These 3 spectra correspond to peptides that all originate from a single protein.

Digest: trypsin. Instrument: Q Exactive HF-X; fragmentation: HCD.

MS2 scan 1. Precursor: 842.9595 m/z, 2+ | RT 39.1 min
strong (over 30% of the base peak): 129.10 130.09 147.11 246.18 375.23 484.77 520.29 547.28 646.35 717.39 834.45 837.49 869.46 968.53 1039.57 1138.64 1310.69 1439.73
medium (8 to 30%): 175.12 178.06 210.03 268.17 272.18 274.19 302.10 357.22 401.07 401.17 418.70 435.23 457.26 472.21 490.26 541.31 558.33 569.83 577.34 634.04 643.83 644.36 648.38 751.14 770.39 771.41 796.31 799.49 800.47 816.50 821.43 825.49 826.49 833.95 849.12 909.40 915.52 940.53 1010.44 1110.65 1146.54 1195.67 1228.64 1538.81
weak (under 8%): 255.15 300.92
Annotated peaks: 147.11 [y1 +K] | 246.18 [y2 +V] | 375.23 [y3 +E] | 490.26 [y4 +D] | 547.28 [y5 +G] | 646.35 [y6 +V] | 717.39 [y7 +A] | 915.52 [y9 +VV] | 457.26 [b4] | 770.39 [b7 +PSE] | 869.46 [b8 +V] | 435.23 [b8++] | 968.53 [b9 +V] | 484.77 [b9++] | 1039.57 [b10 +A] | 520.29 [b10++] | 1138.64 [b11 +V] | 569.83 [b11++] | 1195.67 [b12 +G] | 1310.69 [b13 +D] | 1439.73 [b14 +E] | 1538.81 [b15 +V] | 129.10 [y1-H2O] | 130.09 [y1-NH3] | 357.22 [y3-H2O] | 940.53 [a9] | 833.95 [precursor-H2O++] | 834.45 [precursor-NH3++] | 302.10 [int(GDE)] | 401.17 [int(VGDE)]
Proposed sequence: RVSNPSEVVAVGDEVK [0.99]

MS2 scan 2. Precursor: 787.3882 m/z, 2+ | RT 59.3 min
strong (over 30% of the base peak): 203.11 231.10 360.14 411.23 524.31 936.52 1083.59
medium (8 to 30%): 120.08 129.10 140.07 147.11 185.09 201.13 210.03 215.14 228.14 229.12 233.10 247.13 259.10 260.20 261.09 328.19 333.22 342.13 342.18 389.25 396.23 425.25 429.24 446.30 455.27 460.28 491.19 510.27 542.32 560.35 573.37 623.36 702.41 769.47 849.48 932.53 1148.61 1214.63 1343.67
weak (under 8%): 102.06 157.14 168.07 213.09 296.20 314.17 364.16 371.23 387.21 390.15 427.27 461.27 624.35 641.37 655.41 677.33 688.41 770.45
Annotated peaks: 147.11 [y1 +K] | 260.20 [y2 +L] | 389.25 [y3 +E] | 460.28 [y4 +A] | 573.37 [y5 +I] | 702.41 [y6 +E] | 849.48 [y7 +F] | 425.25 [y7++] | 936.52 [y8 +S] | 1083.59 [y9 +F] | 1214.63 [y10 +M] | 1343.67 [y11 +E] | 231.10 [b2 +TE] | 360.14 [b3 +E] | 491.19 [b4 +M] | 129.10 [y1-H2O] | 371.23 [y3-H2O] | 213.09 [b2-H2O] | 342.13 [b3-H2O] | 203.11 [a2] | 233.10 [int(EM-CO)] | 259.10 [int(EE)] | 261.09 [int(EM)] | 314.17 [int(EIA)] | 364.16 [int(SFE)] | 102.06 [Imm-E] | 120.08 [Imm-F]
Proposed sequence: TEEMFSFEIAELK [0.99]

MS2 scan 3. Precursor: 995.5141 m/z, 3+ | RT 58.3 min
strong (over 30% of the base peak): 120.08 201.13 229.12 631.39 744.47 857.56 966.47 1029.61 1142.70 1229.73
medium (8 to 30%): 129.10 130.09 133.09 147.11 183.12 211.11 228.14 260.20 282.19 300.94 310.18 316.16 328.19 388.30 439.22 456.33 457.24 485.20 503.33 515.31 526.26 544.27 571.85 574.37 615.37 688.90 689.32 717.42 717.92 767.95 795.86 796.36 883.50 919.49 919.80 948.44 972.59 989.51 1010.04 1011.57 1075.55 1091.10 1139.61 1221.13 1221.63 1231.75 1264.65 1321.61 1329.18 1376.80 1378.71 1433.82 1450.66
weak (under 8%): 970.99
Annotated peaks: 147.11 [y1 +K] | 260.20 [y2 +L] | 388.30 [y3 +K] | 503.33 [y4 +D] | 574.37 [y5 +A] | 631.39 [y6 +G] | 744.47 [y7 +L] | 857.56 [y8 +L] | 972.59 [y9 +D] | 1029.61 [y10 +G] | 515.31 [y10++] | 1142.70 [y11 +L] | 571.85 [y11++] | 1229.73 [y12 +S] | 615.37 [y12++] | 1376.80 [y13 +F] | 688.90 [y13++] | 1433.82 [y14 +G] | 1010.04 [y19++] | 1075.55 [y20++ +M] | 1139.61 [y21++ +K] | 1221.13 [y22++ +Y] | 1264.65 [y23++ +S] | 1329.18 [y24++ +E] | 1378.71 [y25++ +V] | 229.12 [b2 +EV] | 328.19 [b3 +V] | 457.24 [b4 +E] | 544.27 [b5 +S] | 966.47 [b8 +YKM] | 1321.61 [b11 +PEE] | 1450.66 [b12 +E] | 129.10 [y1-H2O] | 130.09 [y1-NH3] | 211.11 [b2-H2O] | 310.18 [b3-H2O] | 439.22 [b4-H2O] | 526.26 [b5-H2O] | 689.32 [b6-H2O] | 795.86 [b14-H2O++] | 796.36 [b14-NH3++] | 201.13 [a2] | 989.51 [precursor-H2O+++] | 316.16 [int(VES)] | 485.20 [int(PEEE)] | 120.08 [Imm-F] | 1221.63 [y22++ 13C]
Proposed sequence: EVVESYKMPEEETGFSLGDLLGADKLK [0.99]

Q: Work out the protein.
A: 30S ribosomal protein S1 (rpfA, A0A1D2LUN4, Brochothrix thermosphacta).

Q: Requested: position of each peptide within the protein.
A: TEEMFSFEIAELK (2-14), RVSNPSEVVAVGDEVK (223-238), EVVESYKMPEEETGFSLGDLLGADKLK (361-387).

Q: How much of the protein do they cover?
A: The covered part amounts to 56 of 393 residues (14%).